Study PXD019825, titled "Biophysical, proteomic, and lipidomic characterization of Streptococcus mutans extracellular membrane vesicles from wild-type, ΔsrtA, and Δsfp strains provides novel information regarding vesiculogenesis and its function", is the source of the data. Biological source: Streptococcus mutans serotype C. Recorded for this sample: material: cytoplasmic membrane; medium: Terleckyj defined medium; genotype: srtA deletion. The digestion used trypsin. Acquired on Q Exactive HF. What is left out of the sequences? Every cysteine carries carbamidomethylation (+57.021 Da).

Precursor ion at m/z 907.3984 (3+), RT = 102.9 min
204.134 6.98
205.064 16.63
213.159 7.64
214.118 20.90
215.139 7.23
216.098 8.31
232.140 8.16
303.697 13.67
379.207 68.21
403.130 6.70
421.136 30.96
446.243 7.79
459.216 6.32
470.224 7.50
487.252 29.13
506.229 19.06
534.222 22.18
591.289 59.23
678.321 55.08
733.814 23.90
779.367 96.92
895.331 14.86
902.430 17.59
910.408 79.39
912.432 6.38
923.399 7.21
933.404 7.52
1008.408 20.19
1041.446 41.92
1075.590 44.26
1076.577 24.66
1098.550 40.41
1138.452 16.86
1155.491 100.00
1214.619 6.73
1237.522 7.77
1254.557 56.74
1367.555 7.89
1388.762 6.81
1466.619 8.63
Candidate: M[+15.9949]GTDISCNLGSTNVVNMMTSPDFGR 0.99
Modifications: oxidation on M1
Error: +0.9 ppm
Share of listed intensity explained: 73%
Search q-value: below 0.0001
Source protein: Ribonucleoside-diphosphate reductase (nrdE, A0AAX1K5T3)
Location: 403-427
Order not fixed by the main ion series: M1-G2, T3-D4, S6-N8, G10-N13, P21-D22, G24-R25
Ions assigned:
mz,ion
232.14,y_2
379.21,y_3
591.29,y_5
678.32,y_6
779.37,y_7
910.41,y_8
1041.45,y_9
1155.49,y_10
1254.56,y_11
205.06,b_2
421.14,b_4
534.22,b_5
895.33,b_8
1008.41,b_9
1367.56,b_13
1466.62,b_14
1237.52,y_11-NH3
403.13,b_4-H2O
470.22,b_5-CH4SO
506.23,a_5
214.12,internal-NV
216.10,internal-TN